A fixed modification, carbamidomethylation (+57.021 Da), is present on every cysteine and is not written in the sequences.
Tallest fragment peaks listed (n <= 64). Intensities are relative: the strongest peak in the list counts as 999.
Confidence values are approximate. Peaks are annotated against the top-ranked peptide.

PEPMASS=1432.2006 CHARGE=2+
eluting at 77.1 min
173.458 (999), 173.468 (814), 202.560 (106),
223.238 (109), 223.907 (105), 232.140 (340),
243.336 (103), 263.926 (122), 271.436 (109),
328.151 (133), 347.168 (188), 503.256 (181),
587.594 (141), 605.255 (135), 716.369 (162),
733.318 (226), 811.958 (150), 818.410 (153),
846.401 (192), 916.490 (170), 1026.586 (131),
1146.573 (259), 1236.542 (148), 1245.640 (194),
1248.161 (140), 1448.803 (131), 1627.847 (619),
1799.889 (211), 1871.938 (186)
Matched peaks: y2 (232.140), y3 (347.168), y5 (503.256), y8 (716.369), y10 (916.490), y12 (1146.573), y13 (1245.640), y16 (1627.847), y18 (1799.889), b3 (328.151), b5 (605.255), b6 (733.318), b7 (846.401), b11 (1236.542), a7 (818.410)
Best hit: TPEYNQIFAGDPVWVTESIGGVGVDGR 99%
PTMs: none | Share of listed intensity explained: 50% | Cleavages seen: 13 of 26 | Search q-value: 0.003 | Measured neutral mass: 2862.387 Da

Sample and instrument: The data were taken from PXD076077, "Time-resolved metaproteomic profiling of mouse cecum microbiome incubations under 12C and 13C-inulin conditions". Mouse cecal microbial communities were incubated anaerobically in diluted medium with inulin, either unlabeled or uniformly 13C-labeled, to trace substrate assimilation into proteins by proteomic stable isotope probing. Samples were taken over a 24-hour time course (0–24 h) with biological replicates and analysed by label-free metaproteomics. The proteins had been digested by trypsin. For these measurements the instrument was Orbitrap Fusion and fragmentation was done by HCD.